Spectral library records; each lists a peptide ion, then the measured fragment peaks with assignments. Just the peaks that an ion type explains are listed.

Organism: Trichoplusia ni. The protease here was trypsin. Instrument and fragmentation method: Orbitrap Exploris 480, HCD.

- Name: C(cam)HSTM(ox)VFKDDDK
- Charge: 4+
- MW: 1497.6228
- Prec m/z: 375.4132
#m/z	RelativeIntensity	Annotation
120.081	0.326	immonium F
129.102	1.000	y(1)-H2O
130.086	0.506	y(1)-NH3
133.043	0.408	a(1)
147.113	0.866	y(1)
262.139	0.324	y(2)
298.097	0.223	b(2)
384.182	0.248	y(6) 2+
468.166	0.250	b(4)-H2O
492.192	0.208	y(4)
620.288	0.226	y(5)
END
Confidence: 99%

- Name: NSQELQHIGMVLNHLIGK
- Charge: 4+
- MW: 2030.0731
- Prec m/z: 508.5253
#m/z	RelativeIntensity	Annotation
129.102	0.836	y(1)-H2O
130.086	0.430	y(1)-NH3
147.113	0.382	y(1)
174.087	0.701	a(2)
185.055	0.190	b(2)-NH3
189.069	0.202	internal GM
202.082	0.406	b(2)
204.134	1.000	y(2)
216.097	0.383	internal SQ
223.155	0.312	internal HI-CO
251.150	0.223	internal HI
252.109	0.193	internal NH
284.185	0.197	y(5) 2+
317.217	0.584	y(3)
365.192	0.367	internal LNH
379.208	0.222	internal LQH
430.302	0.483	y(4)
447.281	0.261	y(8) 2+
478.278	0.294	internal LNHL
541.313	0.411	y(10) 2+
567.361	0.314	y(5)
666.385	0.507	y(12) 2+
681.404	0.585	y(6)
721.903	0.176	y(13)-NH3 2+
794.488	0.571	y(7)
893.560	0.333	y(8)
1081.615	0.533	y(10)
1194.701	0.204	y(11)
END
Confidence: 99%